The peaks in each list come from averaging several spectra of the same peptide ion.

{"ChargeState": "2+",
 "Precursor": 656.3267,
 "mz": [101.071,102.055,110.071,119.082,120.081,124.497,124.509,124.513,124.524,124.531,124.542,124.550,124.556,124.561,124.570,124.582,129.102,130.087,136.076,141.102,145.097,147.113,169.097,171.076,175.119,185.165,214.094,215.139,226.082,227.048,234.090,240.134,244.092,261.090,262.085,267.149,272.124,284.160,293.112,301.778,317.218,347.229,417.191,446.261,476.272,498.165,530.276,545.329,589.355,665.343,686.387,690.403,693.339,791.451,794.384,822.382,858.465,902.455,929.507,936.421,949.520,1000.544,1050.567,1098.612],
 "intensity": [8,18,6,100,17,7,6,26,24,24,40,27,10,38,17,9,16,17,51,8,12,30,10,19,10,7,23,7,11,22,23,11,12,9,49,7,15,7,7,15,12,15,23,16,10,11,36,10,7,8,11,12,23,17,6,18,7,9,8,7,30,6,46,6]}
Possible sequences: {"TC(+57.02)TGTTTLESLK": 0.99}
Mods: carbamidomethylation on C2
Theoretical neutral mass: 1310.6388 Da
Matched intensity: 26%
Protein match: HTH-type transcriptional regulator TdcA (tdcA, P0ACQ7)
Protein positions: 182-193
Taxon: Escherichia coli
Assignments: b2 262.085; y10 1050.567; y9 949.520; y1 147.113; a2 234.090; imm(E) 102.055; y1-NH3 130.087; y7 791.451; y1-H2O 129.102; y3 347.229; y6 690.403; y4 476.272; y5 589.355

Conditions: Sample: Escherichia coli. MS2 fragmentation method: HCD.